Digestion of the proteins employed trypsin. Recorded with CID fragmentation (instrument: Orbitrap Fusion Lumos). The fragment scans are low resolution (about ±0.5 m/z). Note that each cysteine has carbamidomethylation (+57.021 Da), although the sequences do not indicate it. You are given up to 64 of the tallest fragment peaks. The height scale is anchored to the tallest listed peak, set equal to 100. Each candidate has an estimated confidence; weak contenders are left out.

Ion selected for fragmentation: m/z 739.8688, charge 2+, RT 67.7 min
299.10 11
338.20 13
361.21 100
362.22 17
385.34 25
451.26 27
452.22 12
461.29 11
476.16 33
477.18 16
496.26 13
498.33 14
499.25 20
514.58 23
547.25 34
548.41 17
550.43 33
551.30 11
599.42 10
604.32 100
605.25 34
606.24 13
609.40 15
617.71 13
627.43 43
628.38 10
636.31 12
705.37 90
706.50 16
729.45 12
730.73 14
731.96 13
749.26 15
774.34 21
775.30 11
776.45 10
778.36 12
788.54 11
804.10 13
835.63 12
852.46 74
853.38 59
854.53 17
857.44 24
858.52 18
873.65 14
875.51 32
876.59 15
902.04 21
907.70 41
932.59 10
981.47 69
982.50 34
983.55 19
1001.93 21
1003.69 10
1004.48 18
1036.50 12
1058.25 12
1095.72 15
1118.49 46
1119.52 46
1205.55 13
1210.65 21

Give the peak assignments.
361.21 → y2
362.22 → y2 13C
385.34 → b4
476.16 → y3
498.33 → b5
547.25 → y4
599.42 → a6
604.32 → y5
605.25 → y5 13C
609.40 → b6-18
627.43 → b6
628.38 → b6 13C
705.37 → y6
706.50 → y6 13C
774.34 → b7
775.30 → b7 13C
852.46 → y7
857.44 → b8-18
875.51 → b8
876.59 → b8 13C
932.59 → b9
981.47 → y8
982.50 → y8 13C
1003.69 → b10
1118.49 → b11

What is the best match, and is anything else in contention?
{"LGVDLEFTGADWR": "99%"}

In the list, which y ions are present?
y2, y3, y4, y5, y6, y7 and y8.

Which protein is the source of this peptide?
Mycothione reductase (L860_00515, A0A9X5LVM2), residues 66 to 78 (shared; other genes: 1).

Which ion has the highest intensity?
The ion y5 gives the peak at m/z 604.32; it corresponds to the last 5 residues (GADWR), charge 1+.